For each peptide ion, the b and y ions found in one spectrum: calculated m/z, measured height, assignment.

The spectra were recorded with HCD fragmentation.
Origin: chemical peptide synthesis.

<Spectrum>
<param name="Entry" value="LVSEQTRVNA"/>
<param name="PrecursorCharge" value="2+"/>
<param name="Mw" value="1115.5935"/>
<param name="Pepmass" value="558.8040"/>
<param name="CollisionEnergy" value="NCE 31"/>
<mass>204.098 213.160 300.192 459.267 560.315 688.374 814.442 817.416 904.448 1003.517</mass>
<i>3 19 3 4 8 15 2 10 100 9</i>
<assignment>"y2" "b2" "b3" "y4" "y5" "y6" "b7" "y7" "y8" "y9"</assignment>
</Spectrum>

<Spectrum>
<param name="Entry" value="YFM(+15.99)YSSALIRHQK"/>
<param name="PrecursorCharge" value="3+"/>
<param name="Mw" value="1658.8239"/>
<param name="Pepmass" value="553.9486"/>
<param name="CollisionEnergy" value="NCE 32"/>
<mass>147.113 275.171 311.139 412.230 433.272 458.174 476.788 520.304 568.331 601.836 675.353 681.415 748.888 794.500 865.537 952.569 1039.601 1202.664</mass>
<i>41 10 19 12 5 13 16 39 17 77 100 20 47 17 15 17 26 11</i>
<assignment>"y1" "y2" "b2" "y3" "y7²⁺" "b3" "y8²⁺" "y9²⁺" "y4" "y10²⁺" "y11²⁺" "y5" "y12²⁺" "y6" "y7" "y8" "y9" "y10"</assignment>
</Spectrum>

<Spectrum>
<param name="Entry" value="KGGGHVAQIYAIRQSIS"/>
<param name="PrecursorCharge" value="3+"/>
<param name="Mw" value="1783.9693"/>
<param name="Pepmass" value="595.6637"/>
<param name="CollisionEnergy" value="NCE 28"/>
<mass>106.050 110.071 219.116 219.134 268.651 304.169 368.198 424.741 437.226 469.259 506.272 536.294 541.791 590.326 598.333 607.331 676.383 703.410 735.390 740.413 774.447 783.929 828.944 840.471 848.474 937.510 1050.594 1178.653</mass>
<i>18 3 2 6 13 18 100 57 18 4 26 11 19 29 3 22 10 26 41 10 58 77 12 27 22 72 18 6</i>
<assignment>"y1" "immonium H" "b5²⁺" "y2" "b6²⁺" "b7²⁺" "b8²⁺" "b9²⁺" "b5" "y8²⁺" "b10²⁺" "b6" "b11²⁺" "y5" "b12²⁺" "b7" "b13²⁺" "y6" "b8" "b14²⁺" "y7" "b15²⁺" "y16²⁺" "b16²⁺" "b9" "y8" "y9" "y10"</assignment>
</Spectrum>

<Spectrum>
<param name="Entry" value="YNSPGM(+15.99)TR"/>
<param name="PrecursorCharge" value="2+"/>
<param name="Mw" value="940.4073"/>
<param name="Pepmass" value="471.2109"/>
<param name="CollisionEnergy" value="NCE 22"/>
<mass>278.114 289.142 332.658 365.146 389.679 462.198 480.223 577.276 664.308 778.351</mass>
<i>91 11 26 41 8 60 11 100 97 16</i>
<assignment>"b2" "y5²⁺" "y6²⁺" "b3" "y7²⁺" "b4" "y4" "y5" "y6" "y7"</assignment>
</Spectrum>